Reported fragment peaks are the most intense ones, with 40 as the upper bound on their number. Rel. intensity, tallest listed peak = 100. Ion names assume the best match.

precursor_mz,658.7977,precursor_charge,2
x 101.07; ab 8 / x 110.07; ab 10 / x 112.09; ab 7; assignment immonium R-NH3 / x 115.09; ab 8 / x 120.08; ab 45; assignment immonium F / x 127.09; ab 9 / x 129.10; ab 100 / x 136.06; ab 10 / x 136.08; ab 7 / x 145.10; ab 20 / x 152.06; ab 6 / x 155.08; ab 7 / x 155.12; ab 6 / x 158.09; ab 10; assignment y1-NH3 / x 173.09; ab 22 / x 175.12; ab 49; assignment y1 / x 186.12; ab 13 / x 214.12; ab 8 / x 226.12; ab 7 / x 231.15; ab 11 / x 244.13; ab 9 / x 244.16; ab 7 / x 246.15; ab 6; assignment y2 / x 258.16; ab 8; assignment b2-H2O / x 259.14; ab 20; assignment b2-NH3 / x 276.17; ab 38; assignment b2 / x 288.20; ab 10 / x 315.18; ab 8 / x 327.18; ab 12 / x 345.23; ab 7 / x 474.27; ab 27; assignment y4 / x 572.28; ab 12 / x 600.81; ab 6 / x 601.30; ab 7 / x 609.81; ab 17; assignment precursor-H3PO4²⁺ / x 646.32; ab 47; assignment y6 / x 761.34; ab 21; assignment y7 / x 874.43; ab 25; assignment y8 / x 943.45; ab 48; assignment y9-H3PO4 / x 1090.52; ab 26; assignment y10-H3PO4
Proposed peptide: KFS(ph)LDGDEVAR (99%)
Calculated mass: 1315.5809 Da
Matched intensity: 54%
Cleavages seen: 7 of 10

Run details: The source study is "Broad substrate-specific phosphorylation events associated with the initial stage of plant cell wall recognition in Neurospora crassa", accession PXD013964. Sample species: Neurospora crassa. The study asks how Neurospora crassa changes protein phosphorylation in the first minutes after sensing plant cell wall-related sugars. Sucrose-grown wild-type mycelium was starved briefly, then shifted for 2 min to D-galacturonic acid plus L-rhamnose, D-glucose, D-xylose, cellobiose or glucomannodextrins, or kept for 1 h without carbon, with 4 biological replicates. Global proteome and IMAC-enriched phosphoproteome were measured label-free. Experimental condition: strain: FGSC 2489; genotype: wild type; medium: Vogel's salts, pre-grown on 2% sucrose; treatment: D-xylose; dose: 2 mM; time: 2 minute; extract: IMAC phosphopeptide enrichment. Cleaved with trypsin. Run on Q Exactive.